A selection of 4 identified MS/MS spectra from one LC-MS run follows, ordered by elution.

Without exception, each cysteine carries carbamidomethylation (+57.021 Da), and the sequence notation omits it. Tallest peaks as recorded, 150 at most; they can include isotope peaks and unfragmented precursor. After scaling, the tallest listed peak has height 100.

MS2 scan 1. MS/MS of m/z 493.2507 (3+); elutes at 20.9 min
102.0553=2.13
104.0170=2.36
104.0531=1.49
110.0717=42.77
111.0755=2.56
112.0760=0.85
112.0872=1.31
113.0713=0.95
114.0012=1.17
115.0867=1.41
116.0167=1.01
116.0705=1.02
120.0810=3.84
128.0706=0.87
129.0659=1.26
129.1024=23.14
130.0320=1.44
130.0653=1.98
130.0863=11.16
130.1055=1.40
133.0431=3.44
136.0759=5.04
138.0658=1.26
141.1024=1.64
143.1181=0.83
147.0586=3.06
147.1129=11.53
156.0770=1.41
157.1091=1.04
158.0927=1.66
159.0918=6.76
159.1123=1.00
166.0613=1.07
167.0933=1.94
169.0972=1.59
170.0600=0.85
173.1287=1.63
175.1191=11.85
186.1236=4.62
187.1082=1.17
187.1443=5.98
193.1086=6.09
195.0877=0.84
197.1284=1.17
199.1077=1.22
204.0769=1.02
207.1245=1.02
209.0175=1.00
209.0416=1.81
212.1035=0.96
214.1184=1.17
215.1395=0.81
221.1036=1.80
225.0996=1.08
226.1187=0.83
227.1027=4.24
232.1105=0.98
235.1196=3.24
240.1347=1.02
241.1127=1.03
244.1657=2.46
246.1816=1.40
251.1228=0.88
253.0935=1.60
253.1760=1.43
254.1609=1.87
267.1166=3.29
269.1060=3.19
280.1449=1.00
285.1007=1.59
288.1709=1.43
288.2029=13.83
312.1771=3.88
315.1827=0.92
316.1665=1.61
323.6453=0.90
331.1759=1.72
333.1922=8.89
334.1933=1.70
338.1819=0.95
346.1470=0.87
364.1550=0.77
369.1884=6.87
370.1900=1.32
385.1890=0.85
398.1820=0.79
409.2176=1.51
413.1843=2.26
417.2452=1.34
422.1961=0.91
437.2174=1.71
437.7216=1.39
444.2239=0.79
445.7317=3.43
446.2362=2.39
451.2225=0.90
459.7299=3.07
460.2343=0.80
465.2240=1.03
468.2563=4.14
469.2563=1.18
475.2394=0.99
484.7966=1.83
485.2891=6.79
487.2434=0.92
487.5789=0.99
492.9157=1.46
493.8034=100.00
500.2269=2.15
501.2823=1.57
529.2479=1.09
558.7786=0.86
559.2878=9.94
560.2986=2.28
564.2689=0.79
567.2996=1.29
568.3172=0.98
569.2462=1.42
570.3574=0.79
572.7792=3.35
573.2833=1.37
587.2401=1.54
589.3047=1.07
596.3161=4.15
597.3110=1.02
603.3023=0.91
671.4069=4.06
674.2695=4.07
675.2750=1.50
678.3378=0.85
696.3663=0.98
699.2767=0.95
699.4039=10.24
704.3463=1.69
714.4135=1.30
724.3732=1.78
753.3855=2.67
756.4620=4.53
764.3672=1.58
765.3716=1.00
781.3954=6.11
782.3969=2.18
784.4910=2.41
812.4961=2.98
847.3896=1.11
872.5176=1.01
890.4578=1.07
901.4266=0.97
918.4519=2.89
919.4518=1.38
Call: RPDVQQGHPEWK picked at isotope +1
ID confidence: 99%
Bonds covered: 9 of 11 | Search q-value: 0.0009
Fragment assignments:
| m/z | ion |
|---|---|
| 110.07 | Imm-H |
| 129.10 | y1-H2O |
| 147.11 | y1 |
| 130.09 | y1-NH3 |
| 559.29 | y4 |
| 333.19 | y2 |
| 369.19 | b3 |
| 159.09 | Imm-W |
| 781.40 | b7 |
| 596.32 | b5 |
| 468.26 | b4 |
| 572.78 | b10++ |
| 459.73 | b8++ |
| 918.45 | b8 |
| 111.08 | Imm-H iso1 |
| 413.18 | int PEW |
| 782.40 | b7 iso1 |
| 102.06 | Imm-E |
| 254.16 | b2 |
| 724.37 | b6 |
| 334.19 | y2 iso1 |
| 316.17 | y2-NH3 |
| 764.37 | b7-NH3 |
| 492.92 | parent+++ |
| 919.45 | b8 iso1 |
| 573.28 | b10++ iso1 |
| 370.19 | y9+++ |
| 112.09 | Imm-R-NH3 |
| 469.26 | b4 iso1 |
| 890.46 | a8 |
| 280.14 | y4++ |
| 765.37 | b7-NH3 iso1 |
| 487.58 | parent-NH3+++ iso1 |
| 568.32 | a5 |
| 901.43 | b8-NH3 |
| 315.18 | y2-H2O |
| 487.24 | parent-NH3+++ |
| 678.34 | y5-H2O |
| 226.12 | b4-NH3++ |
| 460.23 | b8++ iso1 |
| 564.27 | b10-NH3++ |
| 444.22 | y3-H2O |

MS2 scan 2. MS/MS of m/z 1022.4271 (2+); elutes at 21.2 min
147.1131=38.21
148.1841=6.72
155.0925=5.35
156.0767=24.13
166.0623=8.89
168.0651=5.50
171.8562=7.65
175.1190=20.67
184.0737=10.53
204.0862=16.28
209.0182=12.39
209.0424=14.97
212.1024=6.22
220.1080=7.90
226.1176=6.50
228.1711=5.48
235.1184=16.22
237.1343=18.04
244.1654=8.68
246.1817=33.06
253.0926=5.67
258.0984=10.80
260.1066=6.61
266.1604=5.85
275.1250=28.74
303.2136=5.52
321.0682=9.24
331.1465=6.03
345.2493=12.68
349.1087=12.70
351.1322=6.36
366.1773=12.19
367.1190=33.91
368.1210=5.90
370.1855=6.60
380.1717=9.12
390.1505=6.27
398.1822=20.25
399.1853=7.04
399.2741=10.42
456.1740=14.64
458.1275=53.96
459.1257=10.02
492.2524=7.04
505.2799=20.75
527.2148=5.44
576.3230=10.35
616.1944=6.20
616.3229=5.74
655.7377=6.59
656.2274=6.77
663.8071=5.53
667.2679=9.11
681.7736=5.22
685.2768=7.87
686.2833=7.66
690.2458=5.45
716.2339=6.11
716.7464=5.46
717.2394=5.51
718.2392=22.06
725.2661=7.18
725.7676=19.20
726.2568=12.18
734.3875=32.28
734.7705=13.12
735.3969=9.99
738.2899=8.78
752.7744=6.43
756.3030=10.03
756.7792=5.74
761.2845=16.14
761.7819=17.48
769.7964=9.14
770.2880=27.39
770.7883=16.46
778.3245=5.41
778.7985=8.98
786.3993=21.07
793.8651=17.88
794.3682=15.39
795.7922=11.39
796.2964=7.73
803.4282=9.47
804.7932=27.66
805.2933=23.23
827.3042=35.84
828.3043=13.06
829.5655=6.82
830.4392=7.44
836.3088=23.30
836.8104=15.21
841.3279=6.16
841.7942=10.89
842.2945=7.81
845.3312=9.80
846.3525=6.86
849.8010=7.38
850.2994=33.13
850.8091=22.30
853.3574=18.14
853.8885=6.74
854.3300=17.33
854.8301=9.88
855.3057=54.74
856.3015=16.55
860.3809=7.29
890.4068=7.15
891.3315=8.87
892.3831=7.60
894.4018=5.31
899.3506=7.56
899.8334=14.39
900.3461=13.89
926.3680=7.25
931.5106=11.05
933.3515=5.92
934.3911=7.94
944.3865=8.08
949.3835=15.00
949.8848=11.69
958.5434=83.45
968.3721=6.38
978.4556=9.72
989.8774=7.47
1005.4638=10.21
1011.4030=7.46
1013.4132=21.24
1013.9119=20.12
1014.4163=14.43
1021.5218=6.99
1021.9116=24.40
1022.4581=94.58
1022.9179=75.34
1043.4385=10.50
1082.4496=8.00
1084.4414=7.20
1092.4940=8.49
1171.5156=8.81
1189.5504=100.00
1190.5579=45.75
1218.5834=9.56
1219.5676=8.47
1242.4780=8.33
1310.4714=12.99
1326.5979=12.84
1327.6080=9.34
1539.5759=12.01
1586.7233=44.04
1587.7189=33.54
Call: CCHPYHPNEDGTACVVK
ID confidence: 99%
Bonds covered: 12 of 16 | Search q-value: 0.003
Fragment assignments:
| m/z | ion |
|---|---|
| 1189.55 | y11 |
| 855.31 | b6 |
| 458.13 | b3 |
| 1190.56 | y11 iso1 |
| 1586.72 | y14 |
| 147.11 | y1 |
| 827.30 | a6 |
| 1587.72 | y14 iso1 |
| 850.30 | b14++ |
| 246.18 | y2 |
| 734.39 | y7 |
| 770.29 | b13++ |
| 718.24 | b5 |
| 1013.41 | parent-H2O++ |
| 505.28 | y4 |
| 398.18 | int HPY |
| 1013.91 | parent-H2O++ iso1 |
| 725.77 | b12-H2O++ |
| 793.87 | y14++ |
| 761.78 | b13-NH3++ |
| 856.30 | b6 iso1 |
| 770.79 | b13++ iso1 |
| 235.12 | int HP |
| 761.28 | b13-H2O++ |
| 794.37 | y14++ iso1 |
| 949.38 | b16++ |
| 456.17 | int PNED |
| 1014.42 | parent-H2O++ iso2 |
| 899.83 | b15++ |
| 734.77 | b12++ |
| 828.30 | a6 iso1 |
| 1310.47 | b10 |
| 1326.60 | y12 |
| 345.25 | y3 |
| 726.26 | b12-NH3++ |
| 1539.58 | b13 |
| 949.88 | b16++ iso1 |
| 841.79 | b14-NH3++ |
| 576.32 | y5 |
| 735.40 | y7 iso1 |
| 978.46 | y9 |
| 1327.61 | y12 iso1 |
| 321.07 | b2 |
| 891.33 | b15-NH3++ |
| 1092.49 | y10 |
| 842.29 | b14-NH3++ iso1 |
| 399.19 | int HPY iso1 |
| 853.89 | y15-NH3++ |
| 260.11 | int CV |
| 655.74 | b10++ |
| 212.10 | int PN |
| 663.81 | y12++ |
| 228.17 | y2-H2O |
| 690.25 | a5 |

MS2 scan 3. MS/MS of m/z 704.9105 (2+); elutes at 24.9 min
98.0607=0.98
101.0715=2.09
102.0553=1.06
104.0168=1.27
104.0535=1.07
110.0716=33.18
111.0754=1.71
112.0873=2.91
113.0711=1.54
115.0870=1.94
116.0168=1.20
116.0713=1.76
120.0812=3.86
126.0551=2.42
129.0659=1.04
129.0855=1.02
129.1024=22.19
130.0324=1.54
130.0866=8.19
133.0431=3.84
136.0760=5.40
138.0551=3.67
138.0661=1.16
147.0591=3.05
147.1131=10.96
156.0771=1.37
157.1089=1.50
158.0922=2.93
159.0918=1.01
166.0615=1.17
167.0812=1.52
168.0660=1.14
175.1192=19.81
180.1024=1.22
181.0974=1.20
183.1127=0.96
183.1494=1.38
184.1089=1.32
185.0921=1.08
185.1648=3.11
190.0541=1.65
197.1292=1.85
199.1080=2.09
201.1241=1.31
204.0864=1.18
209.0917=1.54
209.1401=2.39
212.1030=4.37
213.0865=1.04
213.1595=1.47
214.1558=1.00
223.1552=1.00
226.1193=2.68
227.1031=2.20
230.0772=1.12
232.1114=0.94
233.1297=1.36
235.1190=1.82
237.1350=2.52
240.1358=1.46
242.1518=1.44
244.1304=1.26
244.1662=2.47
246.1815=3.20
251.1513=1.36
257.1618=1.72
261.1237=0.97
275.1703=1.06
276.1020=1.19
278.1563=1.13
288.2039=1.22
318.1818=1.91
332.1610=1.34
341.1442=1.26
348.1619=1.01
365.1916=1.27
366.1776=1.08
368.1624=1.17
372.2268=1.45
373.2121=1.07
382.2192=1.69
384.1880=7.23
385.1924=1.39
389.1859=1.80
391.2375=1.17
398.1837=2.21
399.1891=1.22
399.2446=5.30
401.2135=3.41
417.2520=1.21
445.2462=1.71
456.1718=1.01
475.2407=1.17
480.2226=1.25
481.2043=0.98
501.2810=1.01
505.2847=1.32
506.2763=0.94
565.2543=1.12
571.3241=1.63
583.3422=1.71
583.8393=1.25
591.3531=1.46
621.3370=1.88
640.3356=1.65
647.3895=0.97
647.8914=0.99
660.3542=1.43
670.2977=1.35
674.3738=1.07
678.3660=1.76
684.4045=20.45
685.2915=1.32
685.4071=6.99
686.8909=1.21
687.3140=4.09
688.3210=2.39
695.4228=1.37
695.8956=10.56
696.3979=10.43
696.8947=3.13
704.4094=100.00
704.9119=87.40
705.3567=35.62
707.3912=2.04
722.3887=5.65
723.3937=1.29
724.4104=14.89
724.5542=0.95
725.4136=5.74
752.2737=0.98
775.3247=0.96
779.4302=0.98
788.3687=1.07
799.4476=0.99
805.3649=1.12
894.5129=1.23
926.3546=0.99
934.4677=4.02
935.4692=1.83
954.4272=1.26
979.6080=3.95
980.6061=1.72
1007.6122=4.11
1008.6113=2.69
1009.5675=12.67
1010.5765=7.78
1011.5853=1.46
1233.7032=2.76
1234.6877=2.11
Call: NKRPIDLGIPER picked at isotope +1
ID confidence: 99%
Bonds covered: 8 of 11 | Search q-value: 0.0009
Fragment assignments:
| m/z | ion |
|---|---|
| 704.41 | parent++ |
| 704.91 | parent++ iso1 |
| 684.40 | y6 |
| 175.12 | y1 |
| 724.41 | b6 |
| 1009.57 | y9 |
| 695.90 | parent-NH3++ |
| 696.40 | parent-NH3++ iso1 |
| 1010.58 | y9 iso1 |
| 384.19 | y3-NH3 |
| 685.41 | y6 iso1 |
| 725.41 | b6 iso1 |
| 399.24 | b3 |
| 1007.61 | b9 |
| 979.61 | a9 |
| 401.21 | y3 |
| 696.89 | parent-NH3++ iso2 |
| 158.09 | y1-NH3 |
| 112.09 | Imm-R-NH3 |
| 1233.70 | b11 |
| 1008.61 | b9 iso1 |
| 226.12 | b2-NH3 |
| 707.39 | b6-NH3 |
| 980.61 | a9 iso1 |
| 583.34 | y10++ |
| 382.22 | b3-NH3 |
| 571.32 | y5 |
| 157.11 | y1-H2O |
| 1011.59 | y9 iso2 |
| 385.19 | y3-NH3 iso1 |
| 505.28 | y9++ |
| 583.84 | y10++ iso1 |
| 894.51 | b8 |
| 102.06 | Imm-E |
| 647.89 | y11++ iso1 |
| 647.39 | y11++ |

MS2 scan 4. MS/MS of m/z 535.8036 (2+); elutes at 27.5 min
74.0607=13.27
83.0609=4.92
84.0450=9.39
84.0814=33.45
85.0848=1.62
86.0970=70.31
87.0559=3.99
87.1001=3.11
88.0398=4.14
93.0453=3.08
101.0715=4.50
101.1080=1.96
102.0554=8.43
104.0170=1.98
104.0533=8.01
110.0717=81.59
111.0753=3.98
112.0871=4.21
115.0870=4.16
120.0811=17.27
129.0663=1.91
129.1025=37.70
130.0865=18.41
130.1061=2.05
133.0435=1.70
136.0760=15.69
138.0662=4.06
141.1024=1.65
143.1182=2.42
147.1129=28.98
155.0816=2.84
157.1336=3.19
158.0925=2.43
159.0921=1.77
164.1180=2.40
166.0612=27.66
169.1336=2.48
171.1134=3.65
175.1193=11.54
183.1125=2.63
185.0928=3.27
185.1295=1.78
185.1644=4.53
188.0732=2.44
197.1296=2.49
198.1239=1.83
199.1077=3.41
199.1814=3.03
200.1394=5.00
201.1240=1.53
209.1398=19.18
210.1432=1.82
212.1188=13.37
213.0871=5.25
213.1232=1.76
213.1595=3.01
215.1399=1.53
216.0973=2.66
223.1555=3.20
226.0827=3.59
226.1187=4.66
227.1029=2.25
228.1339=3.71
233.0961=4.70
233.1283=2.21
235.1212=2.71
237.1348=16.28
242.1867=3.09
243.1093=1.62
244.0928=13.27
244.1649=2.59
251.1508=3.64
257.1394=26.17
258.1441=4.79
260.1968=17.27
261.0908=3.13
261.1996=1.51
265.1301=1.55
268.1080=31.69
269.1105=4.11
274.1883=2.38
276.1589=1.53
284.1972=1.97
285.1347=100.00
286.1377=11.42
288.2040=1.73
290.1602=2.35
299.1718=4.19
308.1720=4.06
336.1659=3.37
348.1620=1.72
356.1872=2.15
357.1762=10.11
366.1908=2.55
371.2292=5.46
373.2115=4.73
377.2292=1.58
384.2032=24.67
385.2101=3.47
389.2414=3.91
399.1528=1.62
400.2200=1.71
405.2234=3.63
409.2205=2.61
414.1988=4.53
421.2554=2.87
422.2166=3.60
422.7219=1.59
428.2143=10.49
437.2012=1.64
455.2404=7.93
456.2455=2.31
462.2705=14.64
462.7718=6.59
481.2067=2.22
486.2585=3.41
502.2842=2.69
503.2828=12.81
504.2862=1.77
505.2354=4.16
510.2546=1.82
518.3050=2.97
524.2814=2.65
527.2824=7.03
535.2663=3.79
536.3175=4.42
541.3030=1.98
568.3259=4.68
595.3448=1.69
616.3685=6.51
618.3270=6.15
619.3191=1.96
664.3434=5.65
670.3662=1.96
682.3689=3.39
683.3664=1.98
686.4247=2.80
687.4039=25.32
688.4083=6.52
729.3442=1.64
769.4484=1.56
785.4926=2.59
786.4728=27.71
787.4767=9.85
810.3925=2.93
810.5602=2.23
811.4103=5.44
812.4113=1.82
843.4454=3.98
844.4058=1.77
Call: FHVAINQ[+0.9840]LK
ID confidence: 99%
Bonds covered: 8 of 8 | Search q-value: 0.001
Fragment assignments:
| m/z | ion |
|---|---|
| 285.13 | b2 |
| 110.07 | Imm-H |
| 86.10 | Imm-L/I |
| 129.10 | y1-H2O |
| 84.08 | Imm-K-NH3 |
| 147.11 | y1 |
| 786.47 | y7 |
| 257.14 | a2 |
| 687.40 | y6 |
| 384.20 | b3 |
| 209.14 | int HV-CO |
| 130.09 | y1-NH3 |
| 120.08 | Imm-F |
| 260.20 | y2 |
| 237.13 | int HV |
| 462.27 | y8++ |
| 244.09 | int NQ[+0.9840] |
| 503.28 | y4 |
| 286.14 | b2 iso1 |
| 428.21 | int AINQ[+0.9840] |
| 357.18 | int INQ[+0.9840] |
| 787.48 | y7 iso1 |
| 455.24 | b4 |
| 462.77 | y8++ iso1 |
| 688.41 | y6 iso1 |
| 616.37 | y5 |
| 371.23 | y3-H2O |
| 811.41 | b7 |
| 200.14 | int IN-CO |
| 258.14 | a2 iso1 |
| 568.33 | b5 |
| 299.17 | int AIN |
| 308.17 | int HVA |
| 87.06 | Imm-N |
| 111.08 | Imm-H iso1 |
| 389.24 | y3 |
| 228.13 | int IN |
| 171.11 | int VA |
| 385.21 | b3 iso1 |
| 486.26 | y4-NH3 |
| 682.37 | b6 |
| 157.13 | int AI-CO |
| 87.10 | Imm-L/I iso1 |
| 242.19 | y2-H2O |
| 421.26 | int HVAI |
| 216.10 | int NQ[+0.9840]-CO |
| 366.19 | b3-H2O |
| 143.12 | int VA-CO |
| 456.25 | b4 iso1 |
| 130.11 | y1-H2O iso1 |
| 683.37 | b6 iso1 |
| 284.20 | int VAI |
| 101.11 | Imm-K |
| 210.14 | int HV-CO iso1 |
| 812.41 | b7 iso1 |
| 185.13 | int AI |
| 504.29 | y4 iso1 |
| 85.08 | Imm-K-NH3 iso1 |
| 769.45 | y7-NH3 |
| 261.20 | y2 iso1 |

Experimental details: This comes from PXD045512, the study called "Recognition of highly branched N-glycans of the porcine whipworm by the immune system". Material from Trichuris suis was analysed. Digestion was done with trypsin. The instrument in this experiment was Q Exactive.